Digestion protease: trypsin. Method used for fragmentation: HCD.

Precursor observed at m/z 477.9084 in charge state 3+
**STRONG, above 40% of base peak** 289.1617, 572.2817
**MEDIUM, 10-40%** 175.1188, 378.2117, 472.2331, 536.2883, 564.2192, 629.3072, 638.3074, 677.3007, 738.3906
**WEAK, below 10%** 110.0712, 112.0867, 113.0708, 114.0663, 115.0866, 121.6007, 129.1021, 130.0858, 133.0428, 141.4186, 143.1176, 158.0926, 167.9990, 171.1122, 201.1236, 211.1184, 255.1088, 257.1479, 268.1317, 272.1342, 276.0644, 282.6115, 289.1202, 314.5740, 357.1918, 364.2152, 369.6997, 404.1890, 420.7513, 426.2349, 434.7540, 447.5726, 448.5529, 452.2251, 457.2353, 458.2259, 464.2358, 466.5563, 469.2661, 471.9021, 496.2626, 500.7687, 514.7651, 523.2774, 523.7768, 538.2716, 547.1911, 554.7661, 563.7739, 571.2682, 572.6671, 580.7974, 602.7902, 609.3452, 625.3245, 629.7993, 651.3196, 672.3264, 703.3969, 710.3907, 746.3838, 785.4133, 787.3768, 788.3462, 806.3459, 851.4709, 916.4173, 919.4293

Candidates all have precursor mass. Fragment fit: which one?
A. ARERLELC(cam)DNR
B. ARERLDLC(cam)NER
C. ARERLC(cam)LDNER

Result: A, ARERLELC(cam)DNR. Matched b and y ions: 17 for A, 8 for B and 8 for C.

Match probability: 0.99
Peaks accounted for: 112.0867 [immonium R-17], 133.0428 [immonium C(cam)], 158.0926 [y1-17], 175.1188 [y1], 211.1184 [b2-17], 257.1479 [b4(2+)], 272.1342 [y2-17], 276.0644 [internal C(cam)D], 282.6115 [y4(2+)], 289.1617 [y2], 357.1918 [b3], 369.6997 [b6-17(2+)], 378.2117 [b6(2+)], 404.1890 [y3], 434.7540 [b7(2+)], 471.9021 [p-18(3+)], 472.2331 [p-17(3+)], 496.2626 [b4-17], 514.7651 [b8(2+)], 538.2716 [y8(2+)], 547.1911 [y4-17], 563.7739 [b9-17(2+)], 564.2192 [y4], 572.2817 [b9(2+)], 602.7902 [y9(2+)], 609.3452 [b5-17], 629.3072 [b10(2+)], 672.3264 [y10-17(2+)], 677.3007 [y5], 738.3906 [b6-17], 806.3459 [y6], 851.4709 [b7-17], 919.4293 [y7]